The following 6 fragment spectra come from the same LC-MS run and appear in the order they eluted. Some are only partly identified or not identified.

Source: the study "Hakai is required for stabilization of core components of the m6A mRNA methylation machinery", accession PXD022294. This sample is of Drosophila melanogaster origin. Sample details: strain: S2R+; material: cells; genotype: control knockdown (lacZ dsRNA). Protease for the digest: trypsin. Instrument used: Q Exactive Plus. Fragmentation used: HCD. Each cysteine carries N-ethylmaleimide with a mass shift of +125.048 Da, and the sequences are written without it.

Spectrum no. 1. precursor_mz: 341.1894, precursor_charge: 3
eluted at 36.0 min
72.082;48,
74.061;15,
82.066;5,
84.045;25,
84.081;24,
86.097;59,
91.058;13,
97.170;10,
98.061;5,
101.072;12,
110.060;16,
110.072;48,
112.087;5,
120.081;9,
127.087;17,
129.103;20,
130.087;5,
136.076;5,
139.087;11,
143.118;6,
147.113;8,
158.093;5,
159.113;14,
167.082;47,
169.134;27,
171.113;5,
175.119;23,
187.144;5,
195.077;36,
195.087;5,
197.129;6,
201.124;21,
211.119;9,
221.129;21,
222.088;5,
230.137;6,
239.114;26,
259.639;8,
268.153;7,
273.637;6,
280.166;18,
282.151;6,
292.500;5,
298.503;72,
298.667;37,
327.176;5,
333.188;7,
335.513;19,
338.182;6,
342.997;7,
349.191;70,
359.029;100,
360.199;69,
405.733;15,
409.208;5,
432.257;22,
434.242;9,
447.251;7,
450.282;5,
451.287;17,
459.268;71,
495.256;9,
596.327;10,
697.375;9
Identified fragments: 175.12 = y1 | 360.20 = y3 | 459.27 = y4 | 230.14 = y4(2+) | 596.33 = y5 | 298.67 = y5(2+) | 697.38 = y6 | 349.19 = y6(2+) | 405.73 = y7(2+) | 434.24 = y8(2+) | 282.15 = b5(2+) | 158.09 = y1-NH3 | 195.08 = b2-NH3 | 409.21 = b4-NH3 | 273.64 = b5-NH3(2+) | 127.09 = a1 | 335.51 = precursor-NH3(3+) | 143.12 = internal GI-CO | 171.11 = internal GI | 211.12 = internal TH-CO | 239.11 = internal TH | 338.18 = internal THV | 72.08 = V immonium | 74.06 = T immonium | 84.05 = Q-NH3 immonium | 86.10 = L/I immonium | 101.07 = Q immonium | 110.07 = H immonium | 112.09 = R-NH3 immonium
Rank 1: [Delta:H(2)C(2)]-QGITHVGQR, favoured, 75%; or anything else, outside chance, 25%

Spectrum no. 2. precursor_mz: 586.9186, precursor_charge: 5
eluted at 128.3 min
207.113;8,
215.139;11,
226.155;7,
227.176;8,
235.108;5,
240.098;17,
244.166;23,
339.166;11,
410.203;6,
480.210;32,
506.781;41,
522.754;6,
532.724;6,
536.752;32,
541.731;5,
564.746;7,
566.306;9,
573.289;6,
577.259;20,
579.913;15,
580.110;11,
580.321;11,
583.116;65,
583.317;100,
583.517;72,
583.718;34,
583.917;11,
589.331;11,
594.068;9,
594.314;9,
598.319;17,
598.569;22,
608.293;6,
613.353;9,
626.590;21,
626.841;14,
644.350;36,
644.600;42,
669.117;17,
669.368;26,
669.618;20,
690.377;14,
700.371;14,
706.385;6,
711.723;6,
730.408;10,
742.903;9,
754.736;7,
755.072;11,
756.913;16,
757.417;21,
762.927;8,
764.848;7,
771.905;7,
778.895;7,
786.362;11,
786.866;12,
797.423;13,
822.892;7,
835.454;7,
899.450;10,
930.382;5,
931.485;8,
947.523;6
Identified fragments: 506.78 = y8(2+) | 742.90 = y12(2+) | 711.72 = y17(3+) | 754.74 = y18(3+) | 797.42 = b7 | 240.10 = b2-NH3 | 339.17 = b3-NH3 | 410.20 = b4-NH3 | 771.91 = b13-H2O(2+) | 583.12 = precursor-H2O(5+) | 583.32 = precursor-NH3(5+) | 583.52 = precursor-NH3(5+) isotope | 583.72 = precursor-NH3(5+) 2nd isotope | 583.92 = precursor-NH3(5+) 3rd isotope | 755.07 = y18(3+) isotope
Rank 1: QQVALQEIRHEIDQTKPEVEQVRR picked at isotope +1, uncertain, 60%; or anything else, uncertain, 40%

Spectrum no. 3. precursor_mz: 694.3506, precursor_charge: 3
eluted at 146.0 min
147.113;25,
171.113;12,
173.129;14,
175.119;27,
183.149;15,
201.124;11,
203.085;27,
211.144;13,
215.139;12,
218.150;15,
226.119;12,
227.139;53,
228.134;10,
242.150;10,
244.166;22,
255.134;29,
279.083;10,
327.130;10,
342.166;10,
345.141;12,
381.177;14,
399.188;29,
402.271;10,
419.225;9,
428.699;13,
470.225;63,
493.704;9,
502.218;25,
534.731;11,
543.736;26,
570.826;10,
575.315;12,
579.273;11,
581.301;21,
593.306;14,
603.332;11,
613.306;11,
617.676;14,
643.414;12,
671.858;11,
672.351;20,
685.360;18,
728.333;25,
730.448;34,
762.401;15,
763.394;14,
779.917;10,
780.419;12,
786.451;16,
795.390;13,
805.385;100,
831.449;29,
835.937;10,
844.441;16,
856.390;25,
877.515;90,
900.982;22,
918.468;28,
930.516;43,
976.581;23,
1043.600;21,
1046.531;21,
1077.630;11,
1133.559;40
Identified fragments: 147.11 = y1 | 218.15 = y2 | 402.27 = y4 | 643.41 = y6 | 730.45 = y7 | 877.52 = y8 | 976.58 = y9 | 1077.63 = y10 | 613.31 = b5 | 728.33 = b6 | 856.39 = b7 | 428.70 = b7(2+) | 502.22 = b8(2+) | 201.12 = y2-NH3 | 493.70 = b8-NH3(2+) | 543.74 = b9-H2O(2+)
Rank 1: QRVNDDQM[Oxidation]TVFSLQALAK picked at isotope +1, probable, 90%
Elemental formula: C88H146N26O30S; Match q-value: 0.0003

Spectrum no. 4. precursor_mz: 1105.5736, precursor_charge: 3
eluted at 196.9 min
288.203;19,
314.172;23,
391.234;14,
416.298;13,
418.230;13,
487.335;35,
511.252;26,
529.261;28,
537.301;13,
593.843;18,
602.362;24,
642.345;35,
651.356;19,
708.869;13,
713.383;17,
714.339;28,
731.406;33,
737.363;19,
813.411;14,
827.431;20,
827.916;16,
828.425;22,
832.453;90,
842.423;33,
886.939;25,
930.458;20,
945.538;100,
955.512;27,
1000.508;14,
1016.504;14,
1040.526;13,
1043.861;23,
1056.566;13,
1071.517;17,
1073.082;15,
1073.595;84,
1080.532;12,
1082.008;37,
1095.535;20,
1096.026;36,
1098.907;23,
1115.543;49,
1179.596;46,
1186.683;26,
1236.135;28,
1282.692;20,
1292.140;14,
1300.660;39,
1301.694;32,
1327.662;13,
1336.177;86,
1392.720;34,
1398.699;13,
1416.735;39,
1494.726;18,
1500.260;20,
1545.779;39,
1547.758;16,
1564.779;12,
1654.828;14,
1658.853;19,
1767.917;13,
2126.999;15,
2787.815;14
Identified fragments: 288.20 = y2 | 416.30 = y3 | 487.34 = y4 | 602.36 = y5 | 731.41 = y6 | 832.45 = y7 | 945.54 = y8 | 1073.60 = y9 | 537.30 = y9(2+) | 1186.68 = y10 | 593.84 = y10(2+) | 1301.69 = y11 | 651.36 = y11(2+) | 1416.74 = y12 | 708.87 = y12(2+) | 1545.78 = y13 | 1658.85 = y14 | 1115.54 = y19(2+) | 1179.60 = y20(2+) | 1236.14 = y21(2+) | 1300.66 = y22(2+) | 1336.18 = y23(2+) | 1392.72 = y24(2+) | 1500.26 = y26(2+) | 1000.51 = y26(3+) | 1564.78 = y27(2+) | 314.17 = b3 | 529.26 = b5 | 642.35 = b6 | 713.38 = b7 | 842.42 = b8 | 955.51 = b9 | 1282.69 = b12 | 1654.83 = b15 | 827.92 = b15(2+) | 1767.92 = b16 | 2127.00 = b19 | 1056.57 = y9-NH3 | 1071.52 = y18-NH3(2+) | 1292.14 = y22-NH3(2+) | 1327.66 = y23-NH3(2+) | 511.25 = b5-H2O | 828.43 = b15(2+) isotope
Rank 1: ALESQLAELKAQNEELEDDLQLTEDAKLR picked at isotope +2, probable, 90%
Elemental formula: C140H234N38O54; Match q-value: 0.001

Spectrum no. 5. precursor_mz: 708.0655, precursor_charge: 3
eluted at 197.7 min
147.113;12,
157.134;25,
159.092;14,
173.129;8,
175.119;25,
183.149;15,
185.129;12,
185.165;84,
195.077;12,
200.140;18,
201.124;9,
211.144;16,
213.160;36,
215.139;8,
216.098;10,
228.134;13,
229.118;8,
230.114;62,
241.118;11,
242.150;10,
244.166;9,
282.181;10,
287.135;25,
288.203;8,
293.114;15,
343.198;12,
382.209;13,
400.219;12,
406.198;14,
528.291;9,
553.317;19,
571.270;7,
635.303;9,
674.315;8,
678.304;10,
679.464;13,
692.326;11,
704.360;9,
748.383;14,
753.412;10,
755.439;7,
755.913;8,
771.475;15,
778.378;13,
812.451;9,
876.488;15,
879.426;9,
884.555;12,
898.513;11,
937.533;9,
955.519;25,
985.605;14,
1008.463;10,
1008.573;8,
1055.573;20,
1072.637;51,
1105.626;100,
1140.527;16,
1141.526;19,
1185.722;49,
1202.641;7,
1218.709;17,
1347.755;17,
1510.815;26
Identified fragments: 147.11 = y1 | 753.41 = y6 | 937.53 = y8 | 1008.57 = y9 | 1105.63 = y10 | 553.32 = y10(2+) | 1218.71 = y11 | 1347.76 = y12 | 1510.82 = y13 | 755.91 = y13(2+) | 812.45 = y14(2+) | 876.49 = y16(2+) | 955.52 = y18(2+) | 213.16 = b2 | 282.18 = b3-H2O | 185.17 = a2 | 216.10 = internal SAG | 242.15 = internal GAI | 287.14 = internal SAGA | 343.20 = internal DVK | 406.20 = internal IYE
Rank 1: LVSAGAIYELPAALTYDVKK, secure, 99%
Elemental formula: C99H160N22O29; Error: +1.2 ppm; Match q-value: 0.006

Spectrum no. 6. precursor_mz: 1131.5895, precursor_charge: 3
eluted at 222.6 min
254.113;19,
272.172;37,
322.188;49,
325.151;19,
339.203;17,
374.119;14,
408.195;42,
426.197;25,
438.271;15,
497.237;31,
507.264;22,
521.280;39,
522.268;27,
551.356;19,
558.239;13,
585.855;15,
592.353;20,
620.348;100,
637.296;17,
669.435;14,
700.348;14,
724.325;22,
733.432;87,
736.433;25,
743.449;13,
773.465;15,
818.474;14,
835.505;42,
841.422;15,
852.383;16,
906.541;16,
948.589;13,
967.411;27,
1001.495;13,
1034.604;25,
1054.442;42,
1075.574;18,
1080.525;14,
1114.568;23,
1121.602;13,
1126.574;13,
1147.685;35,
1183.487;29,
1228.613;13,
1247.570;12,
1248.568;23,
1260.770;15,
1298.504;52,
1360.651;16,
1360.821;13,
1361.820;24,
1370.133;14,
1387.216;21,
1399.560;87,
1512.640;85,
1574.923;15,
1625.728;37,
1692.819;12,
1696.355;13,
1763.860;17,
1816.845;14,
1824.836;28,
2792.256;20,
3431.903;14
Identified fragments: 322.19 = y2 | 522.27 = y4 | 637.30 = y5 | 724.33 = y6 | 852.38 = y7 | 967.41 = y8 | 1054.44 = y9 | 1183.49 = y10 | 1298.50 = y11 | 1399.56 = y12 | 1512.64 = y13 | 1625.73 = y14 | 1824.84 = y16 | 408.20 = b3 | 521.28 = b4 | 620.35 = b5 | 733.43 = b6 | 669.44 = b6-CH4SO | 592.35 = a5 | 339.20 = internal PLQ | 438.27 = internal PLQV | 507.26 = internal FM[Oxidation]IV | 551.36 = internal PLQVL
Rank 1: IFM[Oxidation]IVIPLQVLANVAQIITDESDQSDAEFR picked at isotope +1, secure, 98%
Elemental formula: C151H243N37O49S; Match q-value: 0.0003